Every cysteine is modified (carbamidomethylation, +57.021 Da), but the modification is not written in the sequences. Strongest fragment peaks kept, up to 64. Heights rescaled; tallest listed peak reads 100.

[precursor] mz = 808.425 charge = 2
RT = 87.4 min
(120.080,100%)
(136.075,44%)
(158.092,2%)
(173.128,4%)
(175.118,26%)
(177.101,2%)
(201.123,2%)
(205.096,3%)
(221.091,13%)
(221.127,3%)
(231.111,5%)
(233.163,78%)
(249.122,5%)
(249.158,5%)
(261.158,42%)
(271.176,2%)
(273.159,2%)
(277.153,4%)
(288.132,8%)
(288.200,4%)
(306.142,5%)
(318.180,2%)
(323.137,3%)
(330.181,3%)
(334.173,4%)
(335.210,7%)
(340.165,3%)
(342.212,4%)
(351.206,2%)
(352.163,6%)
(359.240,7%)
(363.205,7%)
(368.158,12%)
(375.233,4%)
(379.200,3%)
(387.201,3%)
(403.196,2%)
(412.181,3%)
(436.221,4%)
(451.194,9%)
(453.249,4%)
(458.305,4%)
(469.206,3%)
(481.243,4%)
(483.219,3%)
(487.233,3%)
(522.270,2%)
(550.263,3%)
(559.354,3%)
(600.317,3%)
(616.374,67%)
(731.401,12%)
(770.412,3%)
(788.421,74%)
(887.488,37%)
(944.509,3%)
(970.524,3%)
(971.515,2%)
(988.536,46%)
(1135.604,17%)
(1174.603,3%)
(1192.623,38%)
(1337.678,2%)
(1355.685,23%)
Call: FLYGFTVGDGTVAIR (confident)
Mods: none
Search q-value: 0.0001
Protein: CRISPR-associated protein Cas7/Cst2/DevR (devR, A0A0K2GBH8)
Location: 239-253
Taxon: Nitrospira moscoviensis
Precursor neutral mass: 1614.835 Da
Interpreted peaks:
immonium F 120.080
a2+ 233.163
y8+ 788.421
y6+ 616.374
y10+ 988.536
immonium Y 136.075
b2+ 261.158
y12+ 1192.623
y9+ 887.488
y1+ 175.118
y13+ 1355.685
y11+ 1135.604
internal YG 221.091
internal YGF 368.158
y7+ 731.401
internal GFT-H2O 288.132
y3+ 359.240
internal FT-H2O 231.111
internal GFT 306.142
internal LY-CO 249.158
internal FT 249.122
internal TV-CO 173.128
y3-NH3+ 342.212
b4+ 481.243
internal LYG 334.173
y4+ 458.305
internal LY 277.153
a4+ 453.249
y2+ 288.200
internal GF 205.096
internal FT-CO 221.127
y5+ 559.354
y10-H2O+ 970.524
y8-H2O+ 770.412
internal YGFT 469.206
y13-H2O+ 1337.678
y2-NH3+ 271.176
internal TV 201.123
y1-NH3+ 158.092
internal GF-CO 177.101
y10-NH3+ 971.515

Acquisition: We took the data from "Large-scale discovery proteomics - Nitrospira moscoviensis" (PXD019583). The specimen is from Nitrospira moscoviensis. Experimental condition: run type: fraction series; strain: M-1; genome: NZ_CP011801.1; material: cells; medium: NOB mineral salts medium with nitrite; setting: membrane bioreactor, steady state; extract: soluble protein fraction, high pH reversed-phase fractionated; fraction: high pH fraction 7. Digestion enzyme: trypsin. Which instrument? Q Exactive.